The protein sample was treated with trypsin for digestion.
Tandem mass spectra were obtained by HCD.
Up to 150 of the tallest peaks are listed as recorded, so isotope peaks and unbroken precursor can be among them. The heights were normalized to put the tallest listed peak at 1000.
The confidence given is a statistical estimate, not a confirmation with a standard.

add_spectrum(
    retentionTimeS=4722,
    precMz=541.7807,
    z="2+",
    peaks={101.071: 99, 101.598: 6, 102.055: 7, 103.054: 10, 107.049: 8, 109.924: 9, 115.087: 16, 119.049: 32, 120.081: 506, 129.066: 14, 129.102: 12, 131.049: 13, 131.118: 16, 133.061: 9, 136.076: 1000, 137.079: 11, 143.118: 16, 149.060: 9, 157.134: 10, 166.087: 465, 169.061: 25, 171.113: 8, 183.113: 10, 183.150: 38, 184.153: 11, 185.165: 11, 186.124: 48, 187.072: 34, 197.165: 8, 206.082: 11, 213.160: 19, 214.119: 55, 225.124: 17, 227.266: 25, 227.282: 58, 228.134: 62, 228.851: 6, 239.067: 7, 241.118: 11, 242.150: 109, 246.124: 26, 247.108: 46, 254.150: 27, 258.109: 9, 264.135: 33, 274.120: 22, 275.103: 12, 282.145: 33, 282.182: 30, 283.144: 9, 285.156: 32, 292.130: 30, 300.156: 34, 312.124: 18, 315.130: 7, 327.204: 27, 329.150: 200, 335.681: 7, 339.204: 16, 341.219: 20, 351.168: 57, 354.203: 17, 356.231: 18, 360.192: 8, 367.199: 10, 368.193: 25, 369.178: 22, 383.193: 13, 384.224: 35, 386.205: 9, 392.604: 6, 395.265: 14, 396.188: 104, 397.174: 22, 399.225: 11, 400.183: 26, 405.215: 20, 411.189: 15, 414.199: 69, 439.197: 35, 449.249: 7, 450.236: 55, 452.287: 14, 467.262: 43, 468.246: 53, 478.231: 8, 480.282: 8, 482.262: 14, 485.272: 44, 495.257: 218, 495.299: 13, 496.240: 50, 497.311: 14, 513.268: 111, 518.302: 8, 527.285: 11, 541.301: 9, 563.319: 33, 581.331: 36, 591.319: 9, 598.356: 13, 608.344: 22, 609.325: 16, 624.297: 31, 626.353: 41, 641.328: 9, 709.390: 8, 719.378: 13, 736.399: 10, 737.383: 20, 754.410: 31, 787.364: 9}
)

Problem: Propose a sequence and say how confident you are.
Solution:
  EGLNVLQYF (0.99)

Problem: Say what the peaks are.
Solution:
  101.071 imm Q
  102.055 a1
  120.081 imm F
  136.076 imm Y
  137.079 imm Y 13C
  143.118 internal-GL-28
  166.087 y1
  169.061 b2-18
  171.113 internal-GL
  185.165 internal-VL-28
  186.124 internal-NV-28
  187.072 b2
  213.160 internal-VL
  214.119 internal-NV
  228.134 internal-LN
  242.150 internal-LQ
  264.135 internal-QY-28
  282.145 b3-18
  285.156 internal-GLN
  292.130 internal-QY
  300.156 b3
  327.204 internal-LNV
  329.150 y2
  341.219 internal-VLQ
  384.224 internal-GLNV
  386.205 a4
  396.188 b4-18
  397.174 b4-17
  405.215 internal-LQY
  414.199 b4
  439.197 y3-18
  485.272 a5
  495.257 b5-18
  496.240 b5-17
  513.268 b5
  598.356 a6
  608.344 b6-18
  609.325 b6-17
  626.353 b6
  736.399 b7-18
  737.383 b7-17
  754.410 b7

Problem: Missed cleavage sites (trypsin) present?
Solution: None were missed.